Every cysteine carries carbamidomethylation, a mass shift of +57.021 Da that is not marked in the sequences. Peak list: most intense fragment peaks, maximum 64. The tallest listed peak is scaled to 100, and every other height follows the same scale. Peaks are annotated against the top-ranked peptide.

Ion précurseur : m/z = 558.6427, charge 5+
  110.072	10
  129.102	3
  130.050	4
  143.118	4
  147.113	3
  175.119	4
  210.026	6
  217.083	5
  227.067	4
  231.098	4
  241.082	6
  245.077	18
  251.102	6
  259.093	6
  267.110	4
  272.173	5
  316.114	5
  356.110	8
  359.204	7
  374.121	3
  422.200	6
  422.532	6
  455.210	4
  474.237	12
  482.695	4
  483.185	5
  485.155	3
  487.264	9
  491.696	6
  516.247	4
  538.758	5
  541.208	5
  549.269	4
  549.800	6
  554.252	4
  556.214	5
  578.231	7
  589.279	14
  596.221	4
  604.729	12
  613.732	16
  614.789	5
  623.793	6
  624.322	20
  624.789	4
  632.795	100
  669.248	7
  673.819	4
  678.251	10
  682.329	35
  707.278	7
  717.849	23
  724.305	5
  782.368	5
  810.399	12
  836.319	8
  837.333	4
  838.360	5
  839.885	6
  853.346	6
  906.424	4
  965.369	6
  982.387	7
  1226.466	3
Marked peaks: 110.072: imm H | 175.119: y1 | 217.083: ED-CO internal | 227.067: ED-H2O internal | 231.098: TE internal | 241.082: EE-H2O internal | 245.077: ED internal | 259.093: EE internal | 267.110: EH internal | 272.173: y2 | 316.114: DEA internal | 356.110: EED-H2O internal | 359.204: y3 | 374.121: EED internal | 422.200: y10+++ | 422.532: y10+++ M+1 | 474.237: y7++ | 482.695: b8-H2O++ | 483.185: b8-NH3++ | 487.264: y4 | 491.696: b8++ | 538.758: y8++ | 556.214: b9++ | 578.231: b5-NH3 | 589.279: y9++ | 604.729: b10-H2O++ | 613.732: b10++ | 623.793: y10-H2O++ | 624.322: y5 | 632.795: y10++ | 669.248: b11-H2O++ | 673.819: y11-NH3++ | 678.251: b11++ | 682.329: y11++ | 707.278: b6-NH3 | 717.849: y12++ | 724.305: b6 | 782.368: y13++ | 810.399: y6 | 836.319: b7-NH3 | 839.885: y14++ | 853.346: b7 | 965.369: b8-NH3 | 982.387: b8 | 1226.466: b10
What it could be: {"QSHQNEEEEDEAVSTEHWHQSPR": "firm"}
Elemental formula: C114H165N37O46
Cleavages seen: 17 of 22
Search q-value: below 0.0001
Neutral mass: 2788.177 Da

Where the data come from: This sample is of Mus musculus origin. The sample: material: primary myoblasts; genotype: floxed control (Tnf flox); time: 2 days differentiation; extract: cytoplasmic protein fraction. Protease for the digest: trypsin. The peptide ions were fragmented by HCD; the mass spectrometer was Orbitrap Exploris 480.